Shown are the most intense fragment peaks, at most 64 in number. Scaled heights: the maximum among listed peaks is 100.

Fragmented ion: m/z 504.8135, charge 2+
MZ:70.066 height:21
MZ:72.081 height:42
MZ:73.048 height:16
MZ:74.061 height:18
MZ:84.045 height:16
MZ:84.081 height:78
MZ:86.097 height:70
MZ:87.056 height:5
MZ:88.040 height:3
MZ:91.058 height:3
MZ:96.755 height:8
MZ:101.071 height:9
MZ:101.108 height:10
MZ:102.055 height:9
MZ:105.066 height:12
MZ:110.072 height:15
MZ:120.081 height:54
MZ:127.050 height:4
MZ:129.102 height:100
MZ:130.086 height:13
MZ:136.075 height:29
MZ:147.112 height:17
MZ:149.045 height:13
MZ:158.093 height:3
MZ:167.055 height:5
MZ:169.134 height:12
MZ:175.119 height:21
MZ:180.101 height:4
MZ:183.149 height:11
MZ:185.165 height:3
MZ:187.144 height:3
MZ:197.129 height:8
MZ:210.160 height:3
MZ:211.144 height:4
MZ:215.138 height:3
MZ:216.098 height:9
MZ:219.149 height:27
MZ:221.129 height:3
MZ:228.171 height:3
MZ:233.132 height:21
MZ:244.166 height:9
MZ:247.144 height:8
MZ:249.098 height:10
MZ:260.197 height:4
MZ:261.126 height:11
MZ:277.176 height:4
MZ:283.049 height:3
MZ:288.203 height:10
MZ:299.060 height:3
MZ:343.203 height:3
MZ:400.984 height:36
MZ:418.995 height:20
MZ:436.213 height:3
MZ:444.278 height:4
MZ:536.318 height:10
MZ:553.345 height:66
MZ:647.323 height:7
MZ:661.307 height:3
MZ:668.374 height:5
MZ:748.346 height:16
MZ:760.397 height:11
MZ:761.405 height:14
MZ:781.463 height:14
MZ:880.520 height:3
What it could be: {"KVIDPIAPR": 0.99}
Elemental formula: C46H81N13O12 | Calculated monoisotopic mass: 1007.6128 Da | Cleavages seen: 6 of 8 | Observed mass: 1007.612 Da
Matched peaks: 70.066 = immonium P, 72.081 = immonium V, 84.081 = immonium K-NH3, 86.097 = immonium L/I, 88.040 = immonium D, 101.108 = a1, 158.093 = y1-NH3, 175.119 = y1, 210.160 = b2-H2O, 211.144 = b2-NH3, 228.171 = b2, 277.176 = b5++, 343.203 = y3, 536.318 = b5-NH3, 553.345 = b5, 668.374 = y6, 781.463 = y7, 880.520 = y8

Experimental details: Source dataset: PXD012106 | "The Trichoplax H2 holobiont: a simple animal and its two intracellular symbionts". The sample was sourced from Trichoplax sp. H2. Experimental condition: material: whole animals. Proteins were cut into peptides with trypsin. Run on Q Exactive, fragmented with HCD.